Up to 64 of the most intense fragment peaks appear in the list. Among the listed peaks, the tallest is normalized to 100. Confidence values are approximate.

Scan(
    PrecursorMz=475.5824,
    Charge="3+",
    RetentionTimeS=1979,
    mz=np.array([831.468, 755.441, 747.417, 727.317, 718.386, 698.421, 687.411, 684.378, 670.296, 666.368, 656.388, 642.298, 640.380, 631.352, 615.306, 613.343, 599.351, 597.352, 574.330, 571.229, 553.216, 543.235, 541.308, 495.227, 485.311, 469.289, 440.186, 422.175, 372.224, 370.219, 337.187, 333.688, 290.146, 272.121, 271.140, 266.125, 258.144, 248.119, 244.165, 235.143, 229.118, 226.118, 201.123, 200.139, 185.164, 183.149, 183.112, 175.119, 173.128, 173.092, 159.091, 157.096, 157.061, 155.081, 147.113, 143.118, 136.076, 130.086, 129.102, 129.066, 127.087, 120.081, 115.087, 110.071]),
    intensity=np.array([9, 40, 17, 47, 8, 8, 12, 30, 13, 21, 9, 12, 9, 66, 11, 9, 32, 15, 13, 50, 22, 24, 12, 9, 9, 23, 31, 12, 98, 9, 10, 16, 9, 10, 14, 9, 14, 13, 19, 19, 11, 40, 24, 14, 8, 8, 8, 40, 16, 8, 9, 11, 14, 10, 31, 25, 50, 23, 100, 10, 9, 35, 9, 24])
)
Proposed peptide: [Carbamidomethyl]-AHSSMVGVNLPQK
Certainty: 80%
Also possible: AH[Carbamidomethyl]SSMVGVNLPQK - 5%
Neutral mass: 1423.725 Da
Peak annotations for the first candidate: 147.113 is y1, 372.224 is y3, 485.311 is y4, 599.351 is y5, 698.421 is y6, 755.441 is y7, 129.066 is b1, 266.125 is b2, 440.186 is b4, 571.229 is b5, 670.296 is b6, 727.317 is b7, 129.102 is y1-H2O, 130.086 is y1-NH3, 258.144 is y2-NH3, 422.175 is b4-H2O, 553.216 is b5-H2O, 543.235 is a5, 642.298 is a6, 271.140 is int GVN, 110.071 is imm H

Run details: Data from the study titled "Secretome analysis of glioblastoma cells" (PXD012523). Sample origin: Homo sapiens. The study asks which proteins glioblastoma cells secrete under hypoxia in a PERK-dependent way. Conditioned serum-free media from LN308 cells were collected after 72 h under hypoxia or normoxia, with or without the PERK inhibitor GSK2606414, and analysed by label-free shotgun proteomics. Recorded for this sample: strain: LN308 glioblastoma cell line; material: conditioned medium (secretome); medium: serum-free DMEM; extract: ethanol-precipitated proteins, tryptic digest. Proteins were digested with trypsin. Tandem mass spectra were obtained on Q Exactive by means of HCD fragmentation.